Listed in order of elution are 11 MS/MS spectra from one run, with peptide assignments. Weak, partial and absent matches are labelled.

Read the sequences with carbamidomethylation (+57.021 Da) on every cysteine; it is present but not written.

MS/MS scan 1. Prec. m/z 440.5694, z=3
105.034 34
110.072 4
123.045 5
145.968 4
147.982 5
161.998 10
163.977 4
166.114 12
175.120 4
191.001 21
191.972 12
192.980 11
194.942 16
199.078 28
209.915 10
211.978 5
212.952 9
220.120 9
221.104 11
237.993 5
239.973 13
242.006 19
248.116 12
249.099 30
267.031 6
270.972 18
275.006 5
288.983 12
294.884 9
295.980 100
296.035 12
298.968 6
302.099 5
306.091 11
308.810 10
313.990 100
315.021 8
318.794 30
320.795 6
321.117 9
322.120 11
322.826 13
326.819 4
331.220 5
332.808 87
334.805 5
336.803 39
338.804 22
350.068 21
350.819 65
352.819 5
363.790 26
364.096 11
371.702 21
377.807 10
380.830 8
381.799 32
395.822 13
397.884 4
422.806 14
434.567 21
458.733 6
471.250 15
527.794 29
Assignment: QHLAQPAGADRR
Confidence: 90%
Peaks accounted for: 110.072 -> imm(H) | 166.114 -> y2++ | 175.120 -> y1+ | 248.116 -> b2-H2O+ | 249.099 -> b2-NH3+ | 331.220 -> y2+ | 371.702 -> y7++ | 397.884 -> y11+++ | 434.567 -> precursor-H2O+++ | 471.250 -> y9++ | 527.794 -> y10++

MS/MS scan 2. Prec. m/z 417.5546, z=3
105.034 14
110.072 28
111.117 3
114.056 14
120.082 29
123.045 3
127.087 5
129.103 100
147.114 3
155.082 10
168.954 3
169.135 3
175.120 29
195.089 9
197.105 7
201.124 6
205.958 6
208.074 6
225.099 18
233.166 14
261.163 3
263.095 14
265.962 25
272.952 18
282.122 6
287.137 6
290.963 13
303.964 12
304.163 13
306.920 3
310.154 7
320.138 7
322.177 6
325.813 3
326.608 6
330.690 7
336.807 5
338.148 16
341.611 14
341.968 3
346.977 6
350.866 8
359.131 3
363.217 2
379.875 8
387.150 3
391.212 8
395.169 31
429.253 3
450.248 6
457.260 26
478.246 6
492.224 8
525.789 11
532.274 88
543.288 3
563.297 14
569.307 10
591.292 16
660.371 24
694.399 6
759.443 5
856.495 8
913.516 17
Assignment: [Acetyl]-ASHGPVKDIER
Confidence: 99%
Peaks accounted for: 110.072 -> imm(H) | 114.056 -> b1+ | 127.087 -> int. GP-CO | 155.082 -> int. GP | 175.120 -> y1+ | 195.089 -> int. HG | 197.105 -> int. SH-CO | 225.099 -> int. SH | 282.122 -> int. SHG | 287.137 -> y2-NH3+ | 304.163 -> y2+ | 310.154 -> a3+ | 320.138 -> b3-H2O+ | 322.177 -> y5-NH3++ | 330.690 -> y5++ | 338.148 -> b3+ | 379.875 -> y10+++ | 391.212 -> int. HGPV | 395.169 -> b4+ | 457.260 -> y8++ | 492.224 -> b5+ | 525.789 -> y9++ | 532.274 -> y4+ | 563.297 -> a6+ | 569.307 -> y10++ | 591.292 -> b6+ | 660.371 -> y5+ | 759.443 -> y6+ | 856.495 -> y7+ | 913.516 -> y8+

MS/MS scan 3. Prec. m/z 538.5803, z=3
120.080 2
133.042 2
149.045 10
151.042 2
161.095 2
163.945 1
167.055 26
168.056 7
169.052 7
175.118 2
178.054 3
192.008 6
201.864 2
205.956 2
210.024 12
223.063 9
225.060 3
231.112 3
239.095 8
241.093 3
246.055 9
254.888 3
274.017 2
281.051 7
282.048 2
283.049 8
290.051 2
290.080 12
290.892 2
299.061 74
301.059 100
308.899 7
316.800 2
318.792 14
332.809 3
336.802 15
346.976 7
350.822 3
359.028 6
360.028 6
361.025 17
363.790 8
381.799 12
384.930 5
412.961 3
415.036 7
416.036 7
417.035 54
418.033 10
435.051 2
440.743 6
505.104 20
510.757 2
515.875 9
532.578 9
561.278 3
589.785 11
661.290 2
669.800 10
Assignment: QFCGTCGSGNTLRR
Confidence: 90%
Peaks accounted for: 120.080 -> imm(F) | 133.042 -> imm(C(cam)) | 175.118 -> y1+ | 510.757 -> y9++ | 532.578 -> precursor-H2O+++ | 561.278 -> y10++ | 589.785 -> y11++ | 661.290 -> y12-NH3++ | 669.800 -> y12++

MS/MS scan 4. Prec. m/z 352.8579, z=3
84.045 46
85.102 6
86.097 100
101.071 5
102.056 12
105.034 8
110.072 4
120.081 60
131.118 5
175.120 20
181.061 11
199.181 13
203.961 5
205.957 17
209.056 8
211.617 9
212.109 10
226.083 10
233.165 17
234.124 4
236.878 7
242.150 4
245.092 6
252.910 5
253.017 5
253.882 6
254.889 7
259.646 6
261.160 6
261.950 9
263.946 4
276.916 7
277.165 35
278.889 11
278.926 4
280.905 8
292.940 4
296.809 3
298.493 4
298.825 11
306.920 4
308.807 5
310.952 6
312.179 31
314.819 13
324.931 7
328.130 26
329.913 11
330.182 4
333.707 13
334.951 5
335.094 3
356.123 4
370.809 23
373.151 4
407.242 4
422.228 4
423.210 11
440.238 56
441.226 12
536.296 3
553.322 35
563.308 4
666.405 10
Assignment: ENFLIQHR
Confidence: 99%
Peaks accounted for: 84.045 -> imm(E-H2O) | 86.097 -> imm(L/I) | 101.071 -> imm(Q) | 102.056 -> a1+ | 110.072 -> imm(H) | 120.081 -> imm(F) | 175.120 -> y1+ | 212.109 -> y3-NH3++ | 226.083 -> b2-H2O+ | 233.165 -> int. FL-CO | 242.150 -> int. IQ | 261.160 -> int. FL | 277.165 -> y4++ | 312.179 -> y2+ | 333.707 -> y5++ | 373.151 -> b3-H2O+ | 407.242 -> y6++ | 422.228 -> y3-H2O+ | 423.210 -> y3-NH3+ | 440.238 -> y3+ | 536.296 -> y4-NH3+ | 553.322 -> y4+ | 666.405 -> y5+

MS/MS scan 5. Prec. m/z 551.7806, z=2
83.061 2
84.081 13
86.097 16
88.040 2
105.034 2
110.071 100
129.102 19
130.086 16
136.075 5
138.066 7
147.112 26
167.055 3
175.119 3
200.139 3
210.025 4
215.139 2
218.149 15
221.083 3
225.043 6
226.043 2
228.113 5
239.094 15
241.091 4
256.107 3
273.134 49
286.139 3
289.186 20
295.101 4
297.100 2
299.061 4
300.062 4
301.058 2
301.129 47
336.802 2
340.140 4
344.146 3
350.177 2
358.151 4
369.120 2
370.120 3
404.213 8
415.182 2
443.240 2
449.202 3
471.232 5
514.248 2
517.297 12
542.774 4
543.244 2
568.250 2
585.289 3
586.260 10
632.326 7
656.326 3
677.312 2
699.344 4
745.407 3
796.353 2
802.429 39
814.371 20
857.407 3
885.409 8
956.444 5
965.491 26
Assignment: HYGIDLDAAK
Confidence: 50%
Runners-up: HYGIDIDAAK 50%
These differ only by I and L, which have the same mass.
Peaks accounted for (top candidate): 84.081 -> imm(K-NH3) | 86.097 -> imm(L/I) | 88.040 -> imm(D) | 110.071 -> imm(H) | 129.102 -> y1-H2O+ | 130.086 -> y1-NH3+ | 136.075 -> imm(Y) | 147.112 -> y1+ | 200.139 -> y2-H2O+ | 218.149 -> y2+ | 273.134 -> a2+ | 286.139 -> int. GID | 289.186 -> y3+ | 301.129 -> b2+ | 340.140 -> b3-H2O+ | 344.146 -> int. DLD | 350.177 -> b6++ | 358.151 -> b3+ | 404.213 -> y4+ | 415.182 -> int. DLDA | 443.240 -> a4+ | 449.202 -> int. YGID | 471.232 -> b4+ | 517.297 -> y5+ | 542.774 -> precursor-H2O++ | 568.250 -> b5-H2O+ | 586.260 -> b5+ | 632.326 -> y6+ | 699.344 -> b6+ | 745.407 -> y7+ | 796.353 -> b7-H2O+ | 802.429 -> y8+ | 814.371 -> b7+ | 857.407 -> a8+ | 885.409 -> b8+ | 956.444 -> b9+ | 965.491 -> y9+

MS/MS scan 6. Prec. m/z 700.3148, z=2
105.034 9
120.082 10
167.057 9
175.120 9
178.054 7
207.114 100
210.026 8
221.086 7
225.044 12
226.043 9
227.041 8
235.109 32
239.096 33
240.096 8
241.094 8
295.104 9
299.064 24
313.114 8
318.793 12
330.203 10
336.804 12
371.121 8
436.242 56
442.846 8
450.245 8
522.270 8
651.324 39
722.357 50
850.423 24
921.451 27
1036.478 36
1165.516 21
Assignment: SFEDAQASNFQR
Confidence: 99%
Peaks accounted for: 120.082 -> imm(F) | 175.120 -> y1+ | 207.114 -> a2+ | 235.109 -> b2+ | 450.245 -> y3+ | 651.324 -> y5+ | 722.357 -> y6+ | 850.423 -> y7+ | 921.451 -> y8+ | 1036.478 -> y9+ | 1165.516 -> y10+

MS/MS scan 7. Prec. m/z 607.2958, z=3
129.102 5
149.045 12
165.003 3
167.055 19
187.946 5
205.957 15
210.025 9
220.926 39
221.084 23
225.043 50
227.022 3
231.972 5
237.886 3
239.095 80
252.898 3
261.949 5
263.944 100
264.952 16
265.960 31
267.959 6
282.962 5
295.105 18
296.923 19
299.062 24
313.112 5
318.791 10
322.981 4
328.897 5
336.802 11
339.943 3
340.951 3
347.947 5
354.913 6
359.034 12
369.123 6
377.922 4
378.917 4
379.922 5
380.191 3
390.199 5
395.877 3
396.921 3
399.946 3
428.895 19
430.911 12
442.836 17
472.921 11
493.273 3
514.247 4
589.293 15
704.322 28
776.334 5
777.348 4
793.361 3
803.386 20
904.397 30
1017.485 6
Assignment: KPCQFDQIVDAQNEK
Confidence: 90%
Peaks accounted for: 129.102 -> y1-H2O+ | 390.199 -> y3+ | 514.247 -> b4+ | 589.293 -> y5+ | 704.322 -> y6+ | 776.334 -> b6+ | 803.386 -> y7+ | 904.397 -> b7+ | 1017.485 -> b8+

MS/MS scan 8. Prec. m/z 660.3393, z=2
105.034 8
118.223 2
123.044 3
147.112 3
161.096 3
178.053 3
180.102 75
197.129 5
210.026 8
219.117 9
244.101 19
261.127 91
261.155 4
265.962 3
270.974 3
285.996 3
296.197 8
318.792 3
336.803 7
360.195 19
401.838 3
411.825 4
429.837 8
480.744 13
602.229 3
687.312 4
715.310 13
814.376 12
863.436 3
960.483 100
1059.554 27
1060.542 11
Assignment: LM[Oxidation]VPNCTEIVK
Confidence: 90%
Peaks accounted for: 147.112 -> y1+ | 197.129 -> b2-CH4SO+ | 261.127 -> b2+ | 296.197 -> b3-CH4SO+ | 360.195 -> b3+ | 480.744 -> y8++ | 602.229 -> int. PNCTE | 715.310 -> int. PNCTEI | 863.436 -> y7+ | 960.483 -> y8+ | 1059.554 -> y9+

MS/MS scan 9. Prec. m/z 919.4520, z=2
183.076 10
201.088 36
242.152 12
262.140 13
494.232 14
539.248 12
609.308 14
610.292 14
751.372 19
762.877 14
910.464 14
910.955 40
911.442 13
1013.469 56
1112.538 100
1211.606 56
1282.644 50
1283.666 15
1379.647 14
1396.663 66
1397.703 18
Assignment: EALQNAVVFDKETMDK
Confidence: 99%
Peaks accounted for: 183.076 -> b2-H2O+ | 201.088 -> b2+ | 242.152 -> int. LQ | 262.140 -> y2+ | 494.232 -> y4+ | 539.248 -> b5-NH3+ | 609.308 -> b6-H2O+ | 610.292 -> b6-NH3+ | 751.372 -> y6+ | 762.877 -> y13++ | 910.464 -> precursor-H2O++ | 910.955 -> precursor-NH3++ | 1013.469 -> y8+ | 1112.538 -> y9+ | 1211.606 -> y10+ | 1282.644 -> y11+

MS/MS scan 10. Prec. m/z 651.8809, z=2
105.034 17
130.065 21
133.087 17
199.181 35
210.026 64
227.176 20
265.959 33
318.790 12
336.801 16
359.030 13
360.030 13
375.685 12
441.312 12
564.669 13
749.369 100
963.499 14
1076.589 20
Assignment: LLLTLPENHPR
Confidence: 90%
Peaks accounted for: 199.181 -> a2+ | 227.176 -> b2+ | 441.312 -> b4+ | 749.369 -> y6+ | 963.499 -> y8+ | 1076.589 -> y9+

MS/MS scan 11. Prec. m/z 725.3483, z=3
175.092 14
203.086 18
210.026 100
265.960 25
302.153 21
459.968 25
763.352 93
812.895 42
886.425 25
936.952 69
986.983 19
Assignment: MAVTFVGNNTCIQEMFRR
Confidence: 90%
Peaks accounted for: 175.092 -> a2+ | 203.086 -> b2+ | 302.153 -> b3+ | 763.352 -> y12++ | 812.895 -> y13++ | 886.425 -> y14++ | 936.952 -> y15++

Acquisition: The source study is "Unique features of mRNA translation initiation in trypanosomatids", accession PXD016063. The study's record names Leishmania tarentolae and Trypanosoma cruzi strain CL Brener. Proteins precipitated with ammonium acetate in methanol, trypsin digested, analysed by nanoLC-MS/MS on a Q Exactive Plus with EASY-nLC 1000. Protease for the digest: trypsin.